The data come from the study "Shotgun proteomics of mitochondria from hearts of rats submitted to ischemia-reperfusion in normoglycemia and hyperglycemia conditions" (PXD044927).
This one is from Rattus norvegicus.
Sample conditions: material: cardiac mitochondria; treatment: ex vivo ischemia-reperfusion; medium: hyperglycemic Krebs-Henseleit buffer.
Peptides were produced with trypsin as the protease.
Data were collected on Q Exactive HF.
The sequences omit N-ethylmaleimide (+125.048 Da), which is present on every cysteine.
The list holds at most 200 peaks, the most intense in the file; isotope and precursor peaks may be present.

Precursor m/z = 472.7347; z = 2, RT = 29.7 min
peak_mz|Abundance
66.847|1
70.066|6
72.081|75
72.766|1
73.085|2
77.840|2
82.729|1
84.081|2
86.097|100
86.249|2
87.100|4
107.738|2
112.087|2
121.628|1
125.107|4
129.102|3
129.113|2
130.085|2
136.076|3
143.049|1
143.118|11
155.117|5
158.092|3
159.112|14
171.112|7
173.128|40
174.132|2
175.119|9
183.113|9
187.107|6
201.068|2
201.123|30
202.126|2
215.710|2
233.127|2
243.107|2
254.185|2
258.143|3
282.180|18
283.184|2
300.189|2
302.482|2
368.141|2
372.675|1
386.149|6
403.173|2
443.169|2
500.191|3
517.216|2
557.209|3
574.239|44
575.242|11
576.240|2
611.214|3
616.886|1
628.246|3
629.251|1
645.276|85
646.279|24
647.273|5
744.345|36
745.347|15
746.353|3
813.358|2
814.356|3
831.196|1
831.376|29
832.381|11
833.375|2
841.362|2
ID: LSVAGNCR
Reliability: 99%
Next best: none in contention
Molecular formula: C38H65N13O13S; Error: +0.3 ppm; Backbone bonds with an ion: 7 of 7; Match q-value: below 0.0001
Fragment annotation: 72.081 [imm(V)], 73.085 [imm(V) isotope], 86.097 [imm(L/I)], 87.100 [imm(L/I) isotope], 112.087 [imm(R-NH3)], 129.113 [imm(R)], 143.118 [internal VA-CO], 158.092 [y1-NH3+], 159.112 [internal SV-CO], 171.112 [internal VA], 173.128 [a2+], 174.132 [a2+ isotope], 175.119 [y1+], 183.113 [b2-H2O+], 187.107 [internal SV], 201.123 [b2+], 202.126 [b2+ isotope], 243.107 [internal AGN], 258.143 [internal SVA], 282.180 [b3-H2O+], 283.184 [b3-H2O+ isotope], 300.189 [b3+], 372.675 [y6++], 386.149 [y2-NH3+], 403.173 [y2+], 500.191 [y3-NH3+], 517.216 [y3+], 557.209 [y4-NH3+], 574.239 [y4+], 575.242 [y4+ isotope], 628.246 [y5-NH3+], 629.251 [y5-NH3+ isotope], 645.276 [y5+], 646.279 [y5+ isotope], 744.345 [y6+], 745.347 [y6+ isotope], 746.353 [y6+ 2nd isotope], 813.358 [y7-H2O+], 814.356 [y7-NH3+], 831.376 [y7+], 832.381 [y7+ isotope]